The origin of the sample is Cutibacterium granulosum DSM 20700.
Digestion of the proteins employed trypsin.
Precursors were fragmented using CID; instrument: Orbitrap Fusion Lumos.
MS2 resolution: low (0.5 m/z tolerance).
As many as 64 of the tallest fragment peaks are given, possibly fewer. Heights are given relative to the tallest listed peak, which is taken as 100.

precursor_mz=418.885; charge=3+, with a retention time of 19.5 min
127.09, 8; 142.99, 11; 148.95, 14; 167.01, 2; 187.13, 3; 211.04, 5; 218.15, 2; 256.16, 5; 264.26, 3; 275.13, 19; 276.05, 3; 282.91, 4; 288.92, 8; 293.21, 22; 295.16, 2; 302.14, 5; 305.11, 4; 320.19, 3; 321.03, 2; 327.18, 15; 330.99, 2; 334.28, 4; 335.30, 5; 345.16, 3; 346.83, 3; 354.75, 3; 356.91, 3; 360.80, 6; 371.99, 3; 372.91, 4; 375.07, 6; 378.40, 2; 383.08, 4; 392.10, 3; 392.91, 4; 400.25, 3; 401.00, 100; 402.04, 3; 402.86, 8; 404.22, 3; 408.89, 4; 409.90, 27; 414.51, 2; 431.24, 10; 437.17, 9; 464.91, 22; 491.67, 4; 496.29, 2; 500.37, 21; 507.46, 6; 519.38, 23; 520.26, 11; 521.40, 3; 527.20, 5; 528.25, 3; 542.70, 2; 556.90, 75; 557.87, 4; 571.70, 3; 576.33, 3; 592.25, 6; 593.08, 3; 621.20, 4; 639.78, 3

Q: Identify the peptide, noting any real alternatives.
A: AALALHSAGQC[+57.0215]R (confidence 0.99)

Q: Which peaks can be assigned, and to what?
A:
  142.99 b2
  256.16 b3
  327.18 b4
  464.91 y8^2
  500.37 y9^2
  520.26 y4
  521.40 y4 iso1
  556.90 y10^2

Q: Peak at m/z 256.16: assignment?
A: Ion b3 is the peak at m/z 256.16: the first 3 residues (AAL), charge 1+.